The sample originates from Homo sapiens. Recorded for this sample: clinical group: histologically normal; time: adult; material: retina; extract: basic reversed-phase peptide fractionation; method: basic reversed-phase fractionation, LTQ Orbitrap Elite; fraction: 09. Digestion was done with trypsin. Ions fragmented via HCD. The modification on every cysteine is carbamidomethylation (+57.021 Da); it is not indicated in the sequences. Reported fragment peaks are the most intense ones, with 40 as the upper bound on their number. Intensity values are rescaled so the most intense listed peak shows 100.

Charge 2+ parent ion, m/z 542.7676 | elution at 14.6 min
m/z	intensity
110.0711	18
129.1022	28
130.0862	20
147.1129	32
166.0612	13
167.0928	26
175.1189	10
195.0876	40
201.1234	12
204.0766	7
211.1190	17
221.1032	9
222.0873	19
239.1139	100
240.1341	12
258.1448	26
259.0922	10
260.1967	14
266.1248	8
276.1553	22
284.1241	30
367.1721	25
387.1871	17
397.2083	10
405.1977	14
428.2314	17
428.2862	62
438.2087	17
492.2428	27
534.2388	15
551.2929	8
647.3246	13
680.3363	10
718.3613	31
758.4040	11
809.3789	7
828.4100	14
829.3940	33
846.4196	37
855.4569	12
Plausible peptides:
1. THQALEEEK | 0.99
Monoisotopic mass: 1083.5197 Da
Cleavages seen: 8 of 8
Neutral mass: 1083.521 Da
Stretches of unproven order: none
Peak assignments: imm. H at 110.0711, y1-18 at 129.1022, y1-17 at 130.0862, y1 at 147.1129, a2 at 211.1190, b2-18 at 221.1032, b2 at 239.1139, y2-18 at 258.1448, int(EE) at 259.0922, int(HQ) at 266.1248, y2 at 276.1553, b3 at 367.1721, y3-18 at 387.1871, y3 at 405.1977, b4 at 438.2087, y8^2+ at 492.2428, y4 at 534.2388, b5 at 551.2929, y5 at 647.3246, b6 at 680.3363, y6 at 718.3613, b7 at 809.3789, y7-18 at 828.4100, y7-17 at 829.3940, y7 at 846.4196